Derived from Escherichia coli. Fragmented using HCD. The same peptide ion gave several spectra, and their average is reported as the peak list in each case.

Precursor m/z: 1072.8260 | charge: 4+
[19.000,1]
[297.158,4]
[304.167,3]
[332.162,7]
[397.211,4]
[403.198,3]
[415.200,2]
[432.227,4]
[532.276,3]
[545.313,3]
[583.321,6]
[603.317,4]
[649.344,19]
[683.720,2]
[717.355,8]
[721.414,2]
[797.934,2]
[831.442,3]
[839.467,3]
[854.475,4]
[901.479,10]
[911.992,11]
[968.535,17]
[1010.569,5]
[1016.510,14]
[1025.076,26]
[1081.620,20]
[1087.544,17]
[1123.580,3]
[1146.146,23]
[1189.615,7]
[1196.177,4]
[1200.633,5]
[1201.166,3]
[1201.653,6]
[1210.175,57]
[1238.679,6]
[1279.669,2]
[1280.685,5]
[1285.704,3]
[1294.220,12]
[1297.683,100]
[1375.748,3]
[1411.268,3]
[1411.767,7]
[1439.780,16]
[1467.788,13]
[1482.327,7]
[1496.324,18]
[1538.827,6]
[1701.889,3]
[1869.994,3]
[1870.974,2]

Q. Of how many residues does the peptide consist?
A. Length: 39 residues.

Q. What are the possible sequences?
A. SRPTIIINDLDAERIDILLEQPAYAGLPIADALNAELDR
Posterior probability: 99%
Next best: none close

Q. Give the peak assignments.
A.
m/z 532.276: y4
m/z 603.317: y5
m/z 717.355: y6
m/z 901.479: y8
m/z 1016.510: y9
m/z 1087.544: y10
m/z 1200.633: y11
m/z 1297.683: y12
m/z 649.344: y12++
m/z 1467.788: y14
m/z 1538.827: y15
m/z 1701.889: y16
m/z 1869.994: y18
m/z 1010.569: b9
m/z 1238.679: b11
m/z 797.934: b14++
m/z 854.475: b15++
m/z 911.992: b16++
m/z 968.535: b17++
m/z 1025.076: b18++
m/z 683.720: b18+++
m/z 1081.620: b19++
m/z 721.414: b19+++
m/z 1146.146: b20++
m/z 1210.175: b21++
m/z 839.467: b22+++
m/z 1294.220: b23++
m/z 1375.748: b24++
m/z 1411.268: b25++
m/z 1439.780: b26++
m/z 1496.324: b27++
m/z 1279.669: y12-H2O
m/z 1201.166: b21-H2O++
m/z 1201.653: b21-NH3++
m/z 1285.704: b23-NH3++
m/z 297.158: internal QPA
m/z 332.162: internal PAY
m/z 397.211: internal PIAD
m/z 403.198: internal PAYA
m/z 1411.767: b25++ isotope
m/z 1870.974: y18 isotope

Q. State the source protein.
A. Regulator of nucleoside diphosphate kinase (rnk, P0AFW4), residues 2 to 40.

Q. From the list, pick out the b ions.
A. b9, b11, b14, b15, b16, b17, b18, b19, b20, b21, b22, b23, b24, b25, b26 and b27.